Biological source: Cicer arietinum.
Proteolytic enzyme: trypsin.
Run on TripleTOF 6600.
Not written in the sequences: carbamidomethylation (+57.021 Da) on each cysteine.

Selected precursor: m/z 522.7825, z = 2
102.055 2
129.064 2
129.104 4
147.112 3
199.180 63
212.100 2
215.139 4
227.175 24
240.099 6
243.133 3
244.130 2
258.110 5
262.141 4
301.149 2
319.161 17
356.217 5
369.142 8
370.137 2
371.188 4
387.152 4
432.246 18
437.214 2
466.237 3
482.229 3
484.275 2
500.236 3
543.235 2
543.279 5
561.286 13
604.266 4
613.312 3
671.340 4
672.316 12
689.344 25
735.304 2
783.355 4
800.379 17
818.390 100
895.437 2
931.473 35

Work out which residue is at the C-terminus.
Lysine (K).

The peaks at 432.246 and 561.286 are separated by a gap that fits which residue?
Measured gap 129.040 versus residue mass 129.043: a match to glutamate (E).

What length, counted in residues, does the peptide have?
It contains 9 residues.

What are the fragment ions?
mz,ion
147.112,y(1)
262.141,y(2)
319.161,y(3)
432.246,y(4)
561.286,y(5)
689.344,y(6)
818.390,y(7)
931.473,y(8)
466.237,y(8)^2+
227.175,b(2)
356.217,b(3)
484.275,b(4)
613.312,b(5)
129.104,y(1)-H2O
244.130,y(2)-H2O
301.149,y(3)-H2O
543.279,y(5)-H2O
671.340,y(6)-H2O
672.316,y(6)-NH3
800.379,y(7)-H2O
199.180,a(2)
215.139,internal LE-CO
243.133,internal LE
369.142,internal EQE-H2O
387.152,internal EQE
500.236,internal LEQE
102.055,immonium E

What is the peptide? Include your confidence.
- LLEQELGDK [99%]

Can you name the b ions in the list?
b2, b3, b4 and b5.

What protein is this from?
Glutathione S-transferase (LOC101515160, A0A0X9LEN0), residues 134 to 142.

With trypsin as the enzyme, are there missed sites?
None.